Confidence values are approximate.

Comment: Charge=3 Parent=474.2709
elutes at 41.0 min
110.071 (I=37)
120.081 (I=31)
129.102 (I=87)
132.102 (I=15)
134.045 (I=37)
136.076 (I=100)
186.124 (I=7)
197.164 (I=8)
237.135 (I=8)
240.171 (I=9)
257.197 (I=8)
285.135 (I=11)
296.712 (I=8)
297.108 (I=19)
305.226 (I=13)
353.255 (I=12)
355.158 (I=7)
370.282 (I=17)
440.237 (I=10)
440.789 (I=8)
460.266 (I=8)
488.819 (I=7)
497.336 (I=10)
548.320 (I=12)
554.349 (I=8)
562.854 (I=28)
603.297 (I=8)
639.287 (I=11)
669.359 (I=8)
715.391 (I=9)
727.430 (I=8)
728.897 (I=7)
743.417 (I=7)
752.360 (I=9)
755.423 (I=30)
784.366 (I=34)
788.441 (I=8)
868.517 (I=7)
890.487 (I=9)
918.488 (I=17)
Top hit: KKIPGISRIMYD
Confidence: 99%
Chemical formula: C64H109N17O17S
Calculated mass: 1419.7908 Da
Precursor error: +0.0 ppm
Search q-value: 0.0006
Protein match: GMP synthase [glutamine-hydrolyzing] (GMPS, P49915)
Location: 670-681
Species: Homo sapiens
Order not shown by the fragments: P4-I6, S7-R8
Matched peaks:
* 129.102 = b2 2+
* 134.045 = y1
* 136.076 = immonium Y
* 240.171 = b2-NH3
* 257.197 = b2
* 297.108 = y2
* 353.255 = b3-NH3
* 370.282 = b3
* 440.789 = b8 2+
* 488.819 = b9-NH3 2+
* 497.336 = b9 2+
* 562.854 = b10 2+
* 784.366 = y6

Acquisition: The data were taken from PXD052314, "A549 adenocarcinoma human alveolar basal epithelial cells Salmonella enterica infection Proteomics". Species in the dataset: Escherichia coli and Homo sapiens. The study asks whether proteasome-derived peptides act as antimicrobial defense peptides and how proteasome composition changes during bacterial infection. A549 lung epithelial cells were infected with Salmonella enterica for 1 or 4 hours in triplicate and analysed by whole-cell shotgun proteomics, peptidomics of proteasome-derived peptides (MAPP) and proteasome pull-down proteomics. Experimental condition: strain: A549; material: cells. Digestion: none; peptides measured without protease treatment. Instrument: Orbitrap Exploris 480; fragmentation: HCD.